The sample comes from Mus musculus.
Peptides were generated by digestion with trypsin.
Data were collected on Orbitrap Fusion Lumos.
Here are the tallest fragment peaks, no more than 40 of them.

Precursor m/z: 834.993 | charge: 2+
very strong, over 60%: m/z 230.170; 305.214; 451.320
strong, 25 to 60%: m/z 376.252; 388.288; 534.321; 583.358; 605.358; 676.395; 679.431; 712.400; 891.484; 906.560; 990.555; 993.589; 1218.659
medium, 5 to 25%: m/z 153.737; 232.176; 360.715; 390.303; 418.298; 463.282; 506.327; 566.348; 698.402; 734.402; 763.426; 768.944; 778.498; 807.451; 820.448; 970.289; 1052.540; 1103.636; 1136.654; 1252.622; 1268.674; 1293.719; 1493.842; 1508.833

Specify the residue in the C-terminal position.
Residue: lysine (K).

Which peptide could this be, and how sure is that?
[+304.2071]-ASAAASGAVLDK[+304.2071]
Confidence: 0.99

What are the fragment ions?
305.214: intact tag, 376.252: b1, 451.320: y1, 463.282: b2, 506.327: a3, 534.321: b3, 566.348: y2, 605.358: b4, 676.395: b5, 679.431: y3, 763.426: b6, 778.498: y4, 820.448: b7, 891.484: b8, 906.560: y6, 990.555: b9, 993.589: y7, 1103.636: b10, 1218.659: b11

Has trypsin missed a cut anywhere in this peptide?
No missed cleavages.